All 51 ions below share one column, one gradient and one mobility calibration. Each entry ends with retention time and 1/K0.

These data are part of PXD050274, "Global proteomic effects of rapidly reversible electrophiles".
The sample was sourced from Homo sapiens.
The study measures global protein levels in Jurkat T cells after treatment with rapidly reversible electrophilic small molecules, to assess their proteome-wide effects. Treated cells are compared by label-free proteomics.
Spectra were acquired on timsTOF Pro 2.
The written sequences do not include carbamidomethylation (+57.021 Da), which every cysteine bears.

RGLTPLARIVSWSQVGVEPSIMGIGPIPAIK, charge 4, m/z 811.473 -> 1/K0 1.101, RT 48.0 min
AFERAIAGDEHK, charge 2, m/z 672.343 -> 1/K0 0.952, RT 16.9 min
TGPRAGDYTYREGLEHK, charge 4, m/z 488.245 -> 1/K0 0.761, RT 18.8 min
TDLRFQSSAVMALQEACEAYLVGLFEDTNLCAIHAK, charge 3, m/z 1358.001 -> 1/K0 1.261, RT 55.1 min
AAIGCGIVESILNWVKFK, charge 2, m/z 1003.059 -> 1/K0 1.263, RT 55.7 min
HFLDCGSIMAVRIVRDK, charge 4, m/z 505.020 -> 1/K0 0.786, RT 32.2 min
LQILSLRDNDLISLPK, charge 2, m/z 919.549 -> 1/K0 1.185, RT 41.1 min
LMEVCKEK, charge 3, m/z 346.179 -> 1/K0 0.706, RT 16.7 min
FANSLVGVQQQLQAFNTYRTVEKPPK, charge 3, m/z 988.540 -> 1/K0 1.141, RT 37.8 min
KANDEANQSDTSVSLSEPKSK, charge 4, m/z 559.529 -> 1/K0 0.864, RT 18.0 min
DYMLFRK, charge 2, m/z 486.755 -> 1/K0 0.829, RT 28.4 min
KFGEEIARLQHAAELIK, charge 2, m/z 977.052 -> 1/K0 1.168, RT 34.3 min
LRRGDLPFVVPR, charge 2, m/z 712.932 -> 1/K0 1.025, RT 29.2 min
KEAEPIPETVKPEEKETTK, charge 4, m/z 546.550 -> 1/K0 0.882, RT 18.6 min
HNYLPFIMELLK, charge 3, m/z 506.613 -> 1/K0 0.795, RT 48.9 min
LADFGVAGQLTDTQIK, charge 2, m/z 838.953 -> 1/K0 1.083, RT 36.1 min
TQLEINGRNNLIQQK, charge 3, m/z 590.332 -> 1/K0 0.849, RT 25.7 min
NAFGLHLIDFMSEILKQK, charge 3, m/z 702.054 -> 1/K0 0.951, RT 51.7 min
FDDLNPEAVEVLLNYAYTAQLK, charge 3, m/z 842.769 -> 1/K0 1.100, RT 55.5 min
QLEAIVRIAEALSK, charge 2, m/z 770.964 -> 1/K0 1.095, RT 44.7 min
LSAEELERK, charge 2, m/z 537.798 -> 1/K0 0.901, RT 21.3 min
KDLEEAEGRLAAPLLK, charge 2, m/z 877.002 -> 1/K0 1.172, RT 29.7 min
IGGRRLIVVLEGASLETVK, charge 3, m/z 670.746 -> 1/K0 0.916, RT 35.1 min
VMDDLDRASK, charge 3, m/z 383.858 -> 1/K0 0.711, RT 18.7 min
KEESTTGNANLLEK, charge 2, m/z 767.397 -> 1/K0 1.003, RT 19.5 min
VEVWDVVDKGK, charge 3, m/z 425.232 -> 1/K0 0.729, RT 30.3 min
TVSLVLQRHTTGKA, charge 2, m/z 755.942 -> 1/K0 1.042, RT 20.5 min
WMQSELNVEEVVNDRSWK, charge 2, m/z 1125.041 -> 1/K0 1.246, RT 38.2 min
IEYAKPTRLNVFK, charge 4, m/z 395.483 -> 1/K0 0.758, RT 26.3 min
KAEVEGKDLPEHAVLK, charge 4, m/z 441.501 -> 1/K0 0.775, RT 20.5 min
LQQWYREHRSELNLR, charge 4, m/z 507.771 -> 1/K0 0.809, RT 23.9 min
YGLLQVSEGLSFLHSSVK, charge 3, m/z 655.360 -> 1/K0 0.934, RT 43.7 min
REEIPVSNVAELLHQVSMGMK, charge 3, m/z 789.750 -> 1/K0 1.030, RT 44.4 min
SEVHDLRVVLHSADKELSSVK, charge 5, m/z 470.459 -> 1/K0 0.818, RT 31.2 min
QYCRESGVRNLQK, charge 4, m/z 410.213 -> 1/K0 0.729, RT 15.2 min
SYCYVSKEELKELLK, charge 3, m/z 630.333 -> 1/K0 0.901, RT 32.7 min
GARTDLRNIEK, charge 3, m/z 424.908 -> 1/K0 0.746, RT 16.9 min
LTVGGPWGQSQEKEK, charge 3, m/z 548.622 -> 1/K0 0.824, RT 25.5 min
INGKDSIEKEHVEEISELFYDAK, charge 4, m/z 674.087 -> 1/K0 0.912, RT 37.0 min
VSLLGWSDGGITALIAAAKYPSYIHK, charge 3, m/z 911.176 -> 1/K0 1.157, RT 48.6 min
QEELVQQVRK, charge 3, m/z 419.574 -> 1/K0 0.716, RT 18.8 min
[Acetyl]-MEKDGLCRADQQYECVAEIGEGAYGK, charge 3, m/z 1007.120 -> 1/K0 0.939, RT 35.1 min
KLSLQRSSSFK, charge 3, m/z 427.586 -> 1/K0 0.787, RT 18.6 min
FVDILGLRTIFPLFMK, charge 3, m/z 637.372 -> 1/K0 0.921, RT 55.6 min
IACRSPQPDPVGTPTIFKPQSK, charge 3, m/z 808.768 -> 1/K0 0.952, RT 27.1 min
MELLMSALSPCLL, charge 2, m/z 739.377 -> 1/K0 1.016, RT 55.6 min
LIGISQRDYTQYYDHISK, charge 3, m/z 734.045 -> 1/K0 0.959, RT 31.0 min
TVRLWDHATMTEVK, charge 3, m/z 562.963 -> 1/K0 0.886, RT 27.1 min
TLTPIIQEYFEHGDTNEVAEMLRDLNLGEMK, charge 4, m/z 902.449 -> 1/K0 1.110, RT 51.7 min
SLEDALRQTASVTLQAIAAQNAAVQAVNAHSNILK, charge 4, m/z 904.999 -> 1/K0 1.113, RT 53.0 min
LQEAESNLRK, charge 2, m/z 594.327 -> 1/K0 0.898, RT 15.2 min